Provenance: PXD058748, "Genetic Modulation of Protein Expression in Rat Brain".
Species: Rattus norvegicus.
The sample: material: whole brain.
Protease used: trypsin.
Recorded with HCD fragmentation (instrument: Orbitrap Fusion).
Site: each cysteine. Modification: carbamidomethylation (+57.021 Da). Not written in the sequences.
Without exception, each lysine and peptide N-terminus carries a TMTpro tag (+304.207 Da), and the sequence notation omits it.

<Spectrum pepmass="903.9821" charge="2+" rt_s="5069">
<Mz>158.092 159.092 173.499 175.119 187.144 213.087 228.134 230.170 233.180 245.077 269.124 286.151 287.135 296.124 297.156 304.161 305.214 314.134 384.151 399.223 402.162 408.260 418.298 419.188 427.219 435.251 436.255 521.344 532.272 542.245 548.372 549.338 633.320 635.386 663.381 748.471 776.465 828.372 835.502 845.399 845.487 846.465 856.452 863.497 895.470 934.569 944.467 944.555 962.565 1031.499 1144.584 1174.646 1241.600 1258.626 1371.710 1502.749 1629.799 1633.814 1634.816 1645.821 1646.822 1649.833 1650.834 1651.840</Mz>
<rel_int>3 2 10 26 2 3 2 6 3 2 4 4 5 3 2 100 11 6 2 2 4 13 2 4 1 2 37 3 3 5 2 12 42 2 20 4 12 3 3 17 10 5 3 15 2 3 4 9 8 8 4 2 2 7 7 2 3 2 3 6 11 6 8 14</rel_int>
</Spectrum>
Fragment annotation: 304.16 [y2], 633.32 [y5], 436.26 [b1], 175.12 [y1], 663.38 [b3], 845.40 [y7], 863.50 [b5], 408.26 [a1], 549.34 [b2], 776.47 [b4], 305.21 [cleaved tag], 845.49 [b5-H2O], 944.56 [b6-H2O], 1031.50 [y9], 962.57 [b6], 1258.63 [y11], 1371.71 [y12], 314.13 [internal PDT], 846.47 [b5-NH3], 287.14 [y2-NH3], 542.25 [internal PDTID], 419.19 [y3], 748.47 [a4], 402.16 [y3-NH3], 944.47 [y8], 1144.58 [y10], 286.15 [y2-H2O], 158.09 [y1-NH3], 296.12 [internal PDT-H2O], 828.37 [y7-NH3], 213.09 [internal PD], 521.34 [a2], 835.50 [a5], 934.57 [a6], 532.27 [y4], 1174.65 [b8], 895.47 [precursor-NH3++], 228.13 [internal IN], 635.39 [a3], 1241.60 [y11-NH3], 245.08 [internal DE], 427.22 [internal PDTI]
Plausible peptides:
1. MINLSVPDTIDER 99%
Precursor mass error: -1.2 ppm | Matched intensity: 82% | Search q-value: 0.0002 | Protein: Plastin-3 (Pls3, Q63598) | Protein positions: 169-181 | Protein's organism: Rattus norvegicus | Precursor neutral mass: 1805.950 Da | Stretches of unproven order: P7-D8